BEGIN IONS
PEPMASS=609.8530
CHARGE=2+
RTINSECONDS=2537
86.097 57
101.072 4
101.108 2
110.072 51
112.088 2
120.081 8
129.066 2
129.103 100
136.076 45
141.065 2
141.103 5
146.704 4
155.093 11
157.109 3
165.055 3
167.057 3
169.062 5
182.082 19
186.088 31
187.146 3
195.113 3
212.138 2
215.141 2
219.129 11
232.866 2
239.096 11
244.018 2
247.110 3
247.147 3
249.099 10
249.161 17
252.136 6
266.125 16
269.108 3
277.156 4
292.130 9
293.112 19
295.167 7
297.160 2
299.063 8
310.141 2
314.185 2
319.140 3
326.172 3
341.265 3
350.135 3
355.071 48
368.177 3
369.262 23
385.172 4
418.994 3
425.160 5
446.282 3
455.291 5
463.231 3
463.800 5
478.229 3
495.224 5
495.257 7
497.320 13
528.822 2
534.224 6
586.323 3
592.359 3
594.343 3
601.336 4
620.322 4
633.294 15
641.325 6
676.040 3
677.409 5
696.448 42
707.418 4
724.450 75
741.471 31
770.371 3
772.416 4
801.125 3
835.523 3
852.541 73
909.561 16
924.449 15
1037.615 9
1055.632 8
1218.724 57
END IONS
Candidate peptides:
1. RVLQNLKGQY (confidence 0.99)
Mods: none
Formula: C54H91N17O15
Monoisotopic mass: 1217.6881 Da
Bonds covered: 6 of 9
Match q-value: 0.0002
Peaks accounted for:
724.45: b6
852.54: b7
86.10: imm L/I
136.08: imm Y
369.26: b3
182.08: y1
293.11: y2-NH3
909.56: b8
497.32: b4
292.13: y2-H2O
1037.62: b9
495.26: y4
455.29: b8++
101.07: imm Q
707.42: b6-NH3
601.34: precursor-NH3++
341.27: a3
446.28: b8-H2O++
835.52: b7-NH3
594.34: b5-NH3
478.23: y4-NH3
350.14: y3-NH3
112.09: imm R-NH3
310.14: y2
101.11: imm K
314.19: int KGQ

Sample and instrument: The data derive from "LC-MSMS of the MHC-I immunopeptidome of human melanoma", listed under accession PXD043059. The sample was obtained from Homo sapiens. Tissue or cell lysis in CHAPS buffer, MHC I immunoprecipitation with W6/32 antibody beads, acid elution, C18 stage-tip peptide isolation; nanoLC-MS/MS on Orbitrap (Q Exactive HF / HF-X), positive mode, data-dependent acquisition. The sample: extract: MHC class I immunoprecipitated peptides. Digestion protocol: none (no protease).